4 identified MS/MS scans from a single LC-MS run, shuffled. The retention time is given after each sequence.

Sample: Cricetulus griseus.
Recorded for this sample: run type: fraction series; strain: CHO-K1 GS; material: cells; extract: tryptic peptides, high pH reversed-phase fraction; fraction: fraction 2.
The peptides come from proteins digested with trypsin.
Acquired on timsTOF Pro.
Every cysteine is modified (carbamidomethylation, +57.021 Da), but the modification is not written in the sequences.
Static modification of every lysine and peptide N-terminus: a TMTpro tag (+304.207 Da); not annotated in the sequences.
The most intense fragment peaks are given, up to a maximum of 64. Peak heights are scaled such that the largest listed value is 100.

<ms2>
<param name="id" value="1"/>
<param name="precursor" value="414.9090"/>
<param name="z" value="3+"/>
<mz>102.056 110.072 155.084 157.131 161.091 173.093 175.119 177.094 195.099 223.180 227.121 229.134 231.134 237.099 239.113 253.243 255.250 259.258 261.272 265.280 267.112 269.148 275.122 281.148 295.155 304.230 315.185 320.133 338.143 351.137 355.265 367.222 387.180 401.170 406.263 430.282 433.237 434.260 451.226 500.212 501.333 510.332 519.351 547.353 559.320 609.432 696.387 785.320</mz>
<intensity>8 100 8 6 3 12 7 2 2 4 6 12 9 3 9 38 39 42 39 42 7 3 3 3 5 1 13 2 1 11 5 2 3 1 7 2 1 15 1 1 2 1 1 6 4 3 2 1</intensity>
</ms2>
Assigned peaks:
  102.06 imm E
  110.07 imm H
  175.12 y1
  229.13 y2-NH3
  406.26 a1
  430.28 y4
  434.26 b1
  519.35 a2
  547.35 b2
  559.32 y5
  696.39 y6
Putative peptide: EIHEALAR
P(correct): 0.98
Not ruled out: none found
RT: 51.3 min

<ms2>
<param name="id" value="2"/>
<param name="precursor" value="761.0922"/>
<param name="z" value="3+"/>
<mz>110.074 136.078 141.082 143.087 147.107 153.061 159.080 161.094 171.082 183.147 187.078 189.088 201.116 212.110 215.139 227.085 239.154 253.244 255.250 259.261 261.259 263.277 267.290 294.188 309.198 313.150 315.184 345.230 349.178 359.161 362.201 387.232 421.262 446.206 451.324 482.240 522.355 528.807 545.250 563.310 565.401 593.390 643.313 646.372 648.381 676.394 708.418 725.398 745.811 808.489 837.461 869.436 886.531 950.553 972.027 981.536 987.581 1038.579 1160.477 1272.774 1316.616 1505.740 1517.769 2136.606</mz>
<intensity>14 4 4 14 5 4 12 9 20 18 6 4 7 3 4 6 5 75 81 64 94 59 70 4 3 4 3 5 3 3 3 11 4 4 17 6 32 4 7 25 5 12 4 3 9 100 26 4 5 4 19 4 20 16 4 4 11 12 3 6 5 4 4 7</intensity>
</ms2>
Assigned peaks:
  451.32 y1
  522.36 y2
  563.31 b3
  593.39 y3
  676.39 b4
  708.42 y4
  837.46 y5
  886.53 b6
  950.55 y6
  987.58 b7
Putative peptide: NSGLPITSAADLEDAAK
P(correct): 0.99
Not ruled out: none found
RT: 121.9 min

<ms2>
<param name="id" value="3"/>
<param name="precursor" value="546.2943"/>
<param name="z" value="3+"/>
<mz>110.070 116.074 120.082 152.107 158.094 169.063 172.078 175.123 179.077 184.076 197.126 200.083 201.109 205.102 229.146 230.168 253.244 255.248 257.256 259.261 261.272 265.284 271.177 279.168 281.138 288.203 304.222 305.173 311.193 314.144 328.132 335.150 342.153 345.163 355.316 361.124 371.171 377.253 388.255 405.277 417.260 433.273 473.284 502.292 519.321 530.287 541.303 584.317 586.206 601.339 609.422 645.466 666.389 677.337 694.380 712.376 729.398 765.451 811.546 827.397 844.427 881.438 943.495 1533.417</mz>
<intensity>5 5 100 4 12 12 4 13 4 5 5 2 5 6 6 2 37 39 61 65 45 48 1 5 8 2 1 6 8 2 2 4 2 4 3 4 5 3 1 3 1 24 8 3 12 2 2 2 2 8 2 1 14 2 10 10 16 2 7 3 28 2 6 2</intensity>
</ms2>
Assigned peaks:
  120.08 imm F
  158.09 y1-NH3
  271.18 y2-NH3
  288.20 y2
  314.14 int QQG
  405.28 a1
  433.27 b1
  473.28 y4
  519.32 a2
  530.29 b2-NH3
  584.32 y5-NH3
  601.34 y5
  666.39 a3
  694.38 b3
  712.38 y6-NH3
  729.40 y6
  827.40 y7-NH3
  844.43 y7
  943.50 y8
Putative peptide: QNFVDQQGQLR
P(correct): 0.99
Not ruled out: none found
RT: 73.2 min

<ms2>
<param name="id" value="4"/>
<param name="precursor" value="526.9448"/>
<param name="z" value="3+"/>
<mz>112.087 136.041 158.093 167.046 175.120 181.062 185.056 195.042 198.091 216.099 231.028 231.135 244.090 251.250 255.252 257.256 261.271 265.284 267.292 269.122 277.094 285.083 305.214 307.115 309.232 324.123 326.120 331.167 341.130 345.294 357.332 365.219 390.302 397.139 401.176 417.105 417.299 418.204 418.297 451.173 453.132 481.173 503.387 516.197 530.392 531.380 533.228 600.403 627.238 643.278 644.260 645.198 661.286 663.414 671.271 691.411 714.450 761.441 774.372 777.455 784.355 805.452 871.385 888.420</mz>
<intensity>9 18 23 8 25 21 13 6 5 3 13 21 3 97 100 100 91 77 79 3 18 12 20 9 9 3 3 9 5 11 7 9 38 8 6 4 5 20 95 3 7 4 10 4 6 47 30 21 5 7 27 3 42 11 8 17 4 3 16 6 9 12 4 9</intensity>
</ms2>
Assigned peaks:
  112.09 imm R-NH3
  158.09 y1-NH3
  175.12 y1
  305.21 tag ion
  390.30 a1
  401.18 y3-NH3
  418.20 y3
  418.30 b1
  503.39 a2
  516.20 y4-NH3
  531.38 b2
  533.23 y4
  643.28 y5-H2O
  644.26 y5-NH3
  661.29 y5
  663.41 a3
  691.41 b3
  774.37 y6
  777.46 a4
  805.45 b4
  871.39 y7-NH3
  888.42 y7
Putative peptide: IICNLQDNER
P(correct): 0.99
Not ruled out: none found
RT: 86.7 min